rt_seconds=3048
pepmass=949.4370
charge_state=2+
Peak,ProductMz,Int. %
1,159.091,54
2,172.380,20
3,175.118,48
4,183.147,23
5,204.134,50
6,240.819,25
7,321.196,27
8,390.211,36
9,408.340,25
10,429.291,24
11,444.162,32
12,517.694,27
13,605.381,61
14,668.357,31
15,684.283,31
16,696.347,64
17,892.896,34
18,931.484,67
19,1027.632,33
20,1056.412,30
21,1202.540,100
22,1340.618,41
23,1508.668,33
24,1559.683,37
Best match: LPQGYHPNDVEEEWGK (fairly high)
Mods: none
Elemental formula: C85H120N22O28
Matched intensity: 55%
Observed mass: 1896.859 Da
Residues whose order the peaks leave open: P2-Q3, G4-H6, P7-E13, G15-K16
Explained peaks:
| m/z | ion |
|---|---|
| 159.091 | imm(W) |
| 183.147 | a2 |
| 204.134 | y2 |
| 321.196 | b3-H2O |
| 390.211 | y3 |
| 668.357 | a6 |
| 684.283 | internal-PNDVEE |
| 696.347 | b6 |
| 892.896 | y15²⁺ |
| 1202.540 | y10 |
| 1508.668 | b13 |
| 1559.683 | y13 |

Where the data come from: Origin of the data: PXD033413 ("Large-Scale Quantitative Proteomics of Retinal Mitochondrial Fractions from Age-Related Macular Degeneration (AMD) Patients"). The sample was sourced from Homo sapiens. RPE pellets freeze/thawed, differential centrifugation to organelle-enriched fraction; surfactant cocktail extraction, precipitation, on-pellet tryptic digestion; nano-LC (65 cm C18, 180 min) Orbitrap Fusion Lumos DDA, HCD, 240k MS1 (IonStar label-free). Sample details: material: retinal pigment epithelium, organelle-enriched fraction; clinical group: no AMD (Minnesota Grading System stage 1). Digest: trypsin. The spectra were recorded on Orbitrap Fusion Lumos.